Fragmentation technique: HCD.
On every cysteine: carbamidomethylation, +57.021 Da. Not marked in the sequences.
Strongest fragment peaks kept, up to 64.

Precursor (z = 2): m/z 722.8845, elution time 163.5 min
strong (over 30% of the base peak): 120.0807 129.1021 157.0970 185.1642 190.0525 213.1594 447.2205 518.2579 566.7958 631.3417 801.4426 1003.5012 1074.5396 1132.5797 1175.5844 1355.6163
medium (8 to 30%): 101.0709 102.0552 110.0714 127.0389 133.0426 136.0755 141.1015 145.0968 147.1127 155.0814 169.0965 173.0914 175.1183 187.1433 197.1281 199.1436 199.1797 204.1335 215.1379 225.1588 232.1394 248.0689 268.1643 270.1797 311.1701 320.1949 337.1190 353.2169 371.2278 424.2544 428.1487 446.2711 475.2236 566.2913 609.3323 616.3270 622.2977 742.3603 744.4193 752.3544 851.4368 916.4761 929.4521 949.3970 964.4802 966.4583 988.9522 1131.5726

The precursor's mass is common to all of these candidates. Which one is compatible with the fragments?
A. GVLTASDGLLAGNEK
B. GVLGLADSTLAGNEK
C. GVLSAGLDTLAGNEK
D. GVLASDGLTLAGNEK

Choice A (GVLTASDGLLAGNEK).

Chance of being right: 0.99
Assigned peaks: 147.1127 y1 +K, 447.2205 y4 +GNE, 518.2579 y5 +A, 631.3417 y6 +L, 744.4193 y7 +L, 801.4426 y8 +G, 916.4761 y9 +D, 1003.5012 y10 +S, 1074.5396 y11 +A, 1175.5844 y12 +T, 157.0970 b2 +GV, 270.1797 b3 +L, 371.2278 b4 +T, 353.2169 b4-18, 424.2544 b5-18, 129.1021 a2, 102.0552 immonium E